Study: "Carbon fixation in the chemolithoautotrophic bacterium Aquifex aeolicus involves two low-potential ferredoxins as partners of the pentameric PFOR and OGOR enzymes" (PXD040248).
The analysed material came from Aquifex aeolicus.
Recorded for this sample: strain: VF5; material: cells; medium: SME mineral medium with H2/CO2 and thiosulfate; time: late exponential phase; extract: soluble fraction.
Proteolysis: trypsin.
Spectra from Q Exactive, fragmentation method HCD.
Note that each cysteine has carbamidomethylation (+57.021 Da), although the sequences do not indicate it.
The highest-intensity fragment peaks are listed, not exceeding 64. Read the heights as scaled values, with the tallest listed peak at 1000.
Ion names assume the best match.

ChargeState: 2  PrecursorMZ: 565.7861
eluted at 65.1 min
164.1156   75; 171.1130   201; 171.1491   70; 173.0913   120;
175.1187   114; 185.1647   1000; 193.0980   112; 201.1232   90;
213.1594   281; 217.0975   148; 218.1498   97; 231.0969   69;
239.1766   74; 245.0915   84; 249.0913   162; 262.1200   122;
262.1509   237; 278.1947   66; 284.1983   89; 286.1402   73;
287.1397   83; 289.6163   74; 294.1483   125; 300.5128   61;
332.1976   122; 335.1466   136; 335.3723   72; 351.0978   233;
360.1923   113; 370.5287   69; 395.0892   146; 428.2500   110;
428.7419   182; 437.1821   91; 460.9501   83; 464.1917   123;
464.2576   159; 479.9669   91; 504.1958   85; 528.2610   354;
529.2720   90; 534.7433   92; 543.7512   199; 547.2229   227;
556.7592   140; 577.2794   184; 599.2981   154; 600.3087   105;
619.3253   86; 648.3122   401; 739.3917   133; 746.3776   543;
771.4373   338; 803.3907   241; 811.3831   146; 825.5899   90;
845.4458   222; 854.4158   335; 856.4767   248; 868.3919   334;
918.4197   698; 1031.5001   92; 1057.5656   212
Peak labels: 294.1483 is y2; 528.2610 is y4; 599.2981 is y5; 746.3776 is y6; 803.3907 is y7; 918.4197 is y8; 1031.5001 is y9; 213.1594 is b2; 739.3917 is y7-CH4SO; 854.4158 is y8-CH4SO; 185.1647 is a2; 286.1402 is int(LDG)
Ranking:
* VLDGFAPHM(+15.99)K, probability 0.99
Modified residues: oxidation on M9 | Molecular formula: C51H79N13O14S | Calculated monoisotopic mass: 1129.5590 Da | Precursor mass error: -1.2 ppm | Matched intensity: 36% | Cleavages seen: 7 of 9 | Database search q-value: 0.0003 | Protein: Myo-inositol-1-phosphate synthase GAPDH-like domain-containing protein (aq_1763, O67641) | Location: 93-102 | Species: Aquifex aeolicus | Order not shown by the fragments: P7-H8, M9-K10
Likely interfering peptide: FNGYAIECR, charge 2, m/z 565.26; its peaks: 175.1187 is y1; 262.1200 is b2; 464.1917 is y3; 577.2794 is y4; 648.3122 is y5; 811.3831 is y6